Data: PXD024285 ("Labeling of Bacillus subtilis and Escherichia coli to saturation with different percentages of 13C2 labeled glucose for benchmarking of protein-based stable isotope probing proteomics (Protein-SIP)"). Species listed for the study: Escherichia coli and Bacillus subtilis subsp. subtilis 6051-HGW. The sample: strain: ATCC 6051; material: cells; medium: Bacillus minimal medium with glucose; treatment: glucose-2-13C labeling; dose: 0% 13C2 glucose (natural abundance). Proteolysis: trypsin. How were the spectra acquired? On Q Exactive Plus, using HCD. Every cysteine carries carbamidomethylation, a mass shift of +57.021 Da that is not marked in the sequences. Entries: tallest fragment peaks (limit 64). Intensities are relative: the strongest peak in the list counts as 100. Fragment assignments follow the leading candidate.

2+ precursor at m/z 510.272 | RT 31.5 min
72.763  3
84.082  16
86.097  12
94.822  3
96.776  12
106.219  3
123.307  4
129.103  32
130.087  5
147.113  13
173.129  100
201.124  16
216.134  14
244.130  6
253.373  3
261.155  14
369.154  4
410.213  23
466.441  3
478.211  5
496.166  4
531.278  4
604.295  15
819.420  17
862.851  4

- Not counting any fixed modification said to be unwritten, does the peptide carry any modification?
  The answer is no.

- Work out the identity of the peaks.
  y1 +K	147.11
y2 +N	261.16
y5 +DVE	604.30
y7 +SK	819.42
y7^2+	410.21
b2 +SI	201.12
b5 +SKD	531.28
y1-H2O	129.10
y1-NH3	130.09
y2-NH3	244.13
a2	173.13
internal SK	216.13
K-NH3 immonium	84.08
L/I immonium	86.10

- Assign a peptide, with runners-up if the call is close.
  1. SISKDVENK | confident, 99%

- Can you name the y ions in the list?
  y1, y2, y5 and y7.

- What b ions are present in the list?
  b2 and b5.